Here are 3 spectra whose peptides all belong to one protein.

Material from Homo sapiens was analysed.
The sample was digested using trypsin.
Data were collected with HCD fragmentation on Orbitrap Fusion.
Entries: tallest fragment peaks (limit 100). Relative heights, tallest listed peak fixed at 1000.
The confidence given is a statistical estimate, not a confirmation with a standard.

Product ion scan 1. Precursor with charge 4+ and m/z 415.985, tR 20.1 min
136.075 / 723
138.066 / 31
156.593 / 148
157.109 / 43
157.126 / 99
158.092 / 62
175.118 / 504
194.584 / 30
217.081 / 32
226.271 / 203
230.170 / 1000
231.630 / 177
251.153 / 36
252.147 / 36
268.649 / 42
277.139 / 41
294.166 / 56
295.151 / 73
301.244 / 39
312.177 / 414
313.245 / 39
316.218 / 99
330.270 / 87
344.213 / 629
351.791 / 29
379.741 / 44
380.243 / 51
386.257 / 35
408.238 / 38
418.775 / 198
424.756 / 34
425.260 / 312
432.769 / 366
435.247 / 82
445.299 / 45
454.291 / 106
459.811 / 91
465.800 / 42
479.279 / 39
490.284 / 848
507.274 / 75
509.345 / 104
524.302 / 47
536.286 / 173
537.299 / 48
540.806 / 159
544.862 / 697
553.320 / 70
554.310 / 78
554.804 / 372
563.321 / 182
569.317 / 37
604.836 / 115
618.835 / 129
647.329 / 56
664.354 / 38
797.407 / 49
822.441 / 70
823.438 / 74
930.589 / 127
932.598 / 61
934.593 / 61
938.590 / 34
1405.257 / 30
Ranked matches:
1. [+229.1629]-NYK[+229.1629]DEQLHR (near certain, 99%)
Peak labels: Imm-Y 136.075 | y(2)^2 156.593 | y(1)-18 157.109 | y(1)-17 158.092 | y(1) 175.118 | whole tag 230.170 | y(4)-17^2 268.649 | y(2)-18 294.166 | y(2)-17 295.151 | y(2) 312.177 | a(1) 316.218 | b(1) 344.213 | y(3)-17 408.238 | y(3) 425.260 | b(3)^2 432.769 | a(2) 479.279 | b(4)^2 490.284 | b(2) 507.274 | y(4) 553.320 | parent^3 554.310 | b(5)^2 554.804 | y(7)-17^2 569.317 | b(6)^2 618.835 | y(5)-18 664.354

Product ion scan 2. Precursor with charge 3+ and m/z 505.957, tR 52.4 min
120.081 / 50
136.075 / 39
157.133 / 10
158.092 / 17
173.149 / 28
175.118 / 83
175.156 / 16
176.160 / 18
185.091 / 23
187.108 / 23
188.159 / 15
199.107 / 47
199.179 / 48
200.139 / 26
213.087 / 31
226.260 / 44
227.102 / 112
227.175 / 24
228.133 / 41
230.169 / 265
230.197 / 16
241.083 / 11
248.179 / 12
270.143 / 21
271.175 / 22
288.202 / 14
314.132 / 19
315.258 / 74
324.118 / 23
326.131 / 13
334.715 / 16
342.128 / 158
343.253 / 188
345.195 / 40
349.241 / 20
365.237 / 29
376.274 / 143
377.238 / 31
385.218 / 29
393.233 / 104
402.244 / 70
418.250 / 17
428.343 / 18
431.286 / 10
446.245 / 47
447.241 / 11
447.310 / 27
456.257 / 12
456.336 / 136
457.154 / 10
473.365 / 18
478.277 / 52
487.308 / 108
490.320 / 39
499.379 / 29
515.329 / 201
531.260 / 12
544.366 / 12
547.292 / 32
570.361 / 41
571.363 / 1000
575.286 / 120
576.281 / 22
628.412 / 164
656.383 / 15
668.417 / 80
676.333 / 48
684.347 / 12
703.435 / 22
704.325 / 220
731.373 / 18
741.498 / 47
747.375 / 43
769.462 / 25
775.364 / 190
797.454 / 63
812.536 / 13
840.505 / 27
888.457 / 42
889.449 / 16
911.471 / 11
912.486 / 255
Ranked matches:
1. [+229.1629]-DTEEALLINLR (near certain, 99%)
Peak labels: y(1)-17 158.092 | y(1) 175.118 | whole tag 230.169 | y(2)-17 271.175 | y(2) 288.202 | b(1) 345.195 | y(3)-17 385.218 | y(3) 402.244 | a(2) 418.250 | b(2) 446.245 | y(4) 515.329 | a(3) 547.292 | b(3) 575.286 | y(5) 628.412 | a(4) 676.333 | b(4) 704.325 | y(6) 741.498 | a(5) 747.375 | b(5) 775.364 | y(7) 812.536 | b(6) 888.457

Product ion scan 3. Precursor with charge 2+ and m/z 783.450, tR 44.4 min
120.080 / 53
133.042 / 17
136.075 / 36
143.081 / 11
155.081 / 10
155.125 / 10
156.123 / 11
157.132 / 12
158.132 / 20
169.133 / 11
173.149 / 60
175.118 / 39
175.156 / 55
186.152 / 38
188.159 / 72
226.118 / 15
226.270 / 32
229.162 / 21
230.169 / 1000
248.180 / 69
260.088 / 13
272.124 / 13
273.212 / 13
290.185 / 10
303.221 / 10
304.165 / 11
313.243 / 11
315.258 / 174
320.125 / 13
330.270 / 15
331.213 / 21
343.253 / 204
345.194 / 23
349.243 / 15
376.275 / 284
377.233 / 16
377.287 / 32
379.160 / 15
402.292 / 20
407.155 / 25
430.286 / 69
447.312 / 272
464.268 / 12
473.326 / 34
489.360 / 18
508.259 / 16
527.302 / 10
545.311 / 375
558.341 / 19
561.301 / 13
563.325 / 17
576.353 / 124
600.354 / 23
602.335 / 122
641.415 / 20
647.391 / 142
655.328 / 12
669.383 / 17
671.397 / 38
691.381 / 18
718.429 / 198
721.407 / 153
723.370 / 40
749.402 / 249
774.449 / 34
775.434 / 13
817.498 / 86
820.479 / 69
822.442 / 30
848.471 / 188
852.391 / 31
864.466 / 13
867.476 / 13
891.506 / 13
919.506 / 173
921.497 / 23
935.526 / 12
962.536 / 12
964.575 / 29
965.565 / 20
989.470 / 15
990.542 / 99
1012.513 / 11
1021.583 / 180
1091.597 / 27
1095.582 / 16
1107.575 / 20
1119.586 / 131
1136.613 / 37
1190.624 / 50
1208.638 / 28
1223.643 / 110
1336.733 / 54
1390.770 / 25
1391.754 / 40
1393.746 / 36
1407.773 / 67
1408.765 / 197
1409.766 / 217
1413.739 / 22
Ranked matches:
1. [+229.1629]-LSDGFVAAEAK[+229.1629] (near certain, 99%)
Peak labels: Imm-F 120.080 | int AA 143.081 | whole tag 230.169 | int SDG 260.088 | int AAE 272.124 | int GFV 304.165 | a(1) 315.258 | int DGF 320.125 | b(1) 343.253 | y(1) 376.275 | a(2) 402.292 | int SDGF 407.155 | b(2) 430.286 | y(2) 447.312 | b(3)-18 527.302 | b(3) 545.311 | y(3)-18 558.341 | y(3) 576.353 | b(4) 602.335 | y(4) 647.391 | y(5) 718.429 | a(5) 721.407 | b(5) 749.402 | parent-18^2 774.449 | y(6) 817.498 | a(6) 820.479 | b(6) 848.471 | a(7) 891.506 | b(7) 919.506 | b(8) 990.542 | y(8) 1021.583 | a(9) 1091.597 | b(9) 1119.586 | y(9) 1136.613 | b(10) 1190.624 | y(10) 1223.643

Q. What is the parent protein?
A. Rapamycin-insensitive companion of mTOR (RICTOR, Q6R327).